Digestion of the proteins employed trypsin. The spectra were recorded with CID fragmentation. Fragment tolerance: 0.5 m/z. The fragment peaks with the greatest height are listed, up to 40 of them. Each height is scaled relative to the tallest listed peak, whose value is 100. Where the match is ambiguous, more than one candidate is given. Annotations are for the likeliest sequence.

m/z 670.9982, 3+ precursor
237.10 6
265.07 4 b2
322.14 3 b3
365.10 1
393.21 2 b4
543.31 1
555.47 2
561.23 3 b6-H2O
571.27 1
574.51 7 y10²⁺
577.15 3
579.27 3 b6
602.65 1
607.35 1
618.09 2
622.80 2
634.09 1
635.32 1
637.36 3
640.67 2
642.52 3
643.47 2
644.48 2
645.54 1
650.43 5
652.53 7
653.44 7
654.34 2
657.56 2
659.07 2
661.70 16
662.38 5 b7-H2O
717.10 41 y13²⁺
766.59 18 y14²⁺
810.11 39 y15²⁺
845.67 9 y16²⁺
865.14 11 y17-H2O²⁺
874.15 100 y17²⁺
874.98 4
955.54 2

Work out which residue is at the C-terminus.
Lysine, K.

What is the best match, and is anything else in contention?
TYGASVTPSPSMETEIGRK - 99%

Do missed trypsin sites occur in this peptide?
1 found, after R18.

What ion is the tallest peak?
m/z 874.15 is due to y17²⁺, that is, the last 17 residues (GASVTPSPSMETEIGRK), charge 2+.

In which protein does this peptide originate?
Tryptophan synthase beta chain (trpB, A0A1M5W8N4, Butyrivibrio fibrisolvens), residues 182 to 200.

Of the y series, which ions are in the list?
y10, y13, y14, y15, y16 and y17.